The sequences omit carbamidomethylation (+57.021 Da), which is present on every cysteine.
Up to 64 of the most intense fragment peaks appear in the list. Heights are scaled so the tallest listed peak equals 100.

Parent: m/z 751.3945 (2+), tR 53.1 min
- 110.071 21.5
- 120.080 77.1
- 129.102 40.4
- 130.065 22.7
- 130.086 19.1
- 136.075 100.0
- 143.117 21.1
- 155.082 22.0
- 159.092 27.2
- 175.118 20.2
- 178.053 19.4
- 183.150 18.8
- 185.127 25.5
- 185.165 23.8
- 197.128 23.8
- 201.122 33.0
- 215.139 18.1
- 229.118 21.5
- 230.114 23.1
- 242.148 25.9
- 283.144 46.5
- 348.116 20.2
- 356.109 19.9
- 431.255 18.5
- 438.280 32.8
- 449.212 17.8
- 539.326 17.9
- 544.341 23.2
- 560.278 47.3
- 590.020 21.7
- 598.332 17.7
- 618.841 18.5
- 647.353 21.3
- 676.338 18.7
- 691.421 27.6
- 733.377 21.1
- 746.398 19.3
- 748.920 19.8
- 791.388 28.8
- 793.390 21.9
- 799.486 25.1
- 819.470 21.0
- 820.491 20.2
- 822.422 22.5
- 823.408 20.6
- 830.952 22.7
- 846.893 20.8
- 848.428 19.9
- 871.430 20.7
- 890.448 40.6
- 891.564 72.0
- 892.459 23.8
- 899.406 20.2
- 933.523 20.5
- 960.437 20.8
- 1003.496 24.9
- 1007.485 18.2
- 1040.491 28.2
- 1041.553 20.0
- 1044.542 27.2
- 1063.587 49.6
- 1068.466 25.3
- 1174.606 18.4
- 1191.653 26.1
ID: YFQTYFLTPSVK[Label:13C(6)15N(2)] (prob. 60%)
Precursor neutral mass: 1500.774 Da
Assignments: 120.080 (F immonium), 136.075 (Y immonium), 283.144 (a2), 438.280 (y4), 539.326 (y5), 799.486 (y7), 1063.587 (y9), 1174.606 (y10-NH3), 1191.653 (y10)

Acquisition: Species: Homo sapiens. Conditions of this sample: strain: PC-3; material: cells; extract: streptavidin pull-down of APEX-biotinylated proteins; silac mix: light empty-vector APEX control and heavy APEX-G3BP1. Digestion was done with trypsin. Fragmentation: HCD; instrument: Orbitrap Fusion Lumos.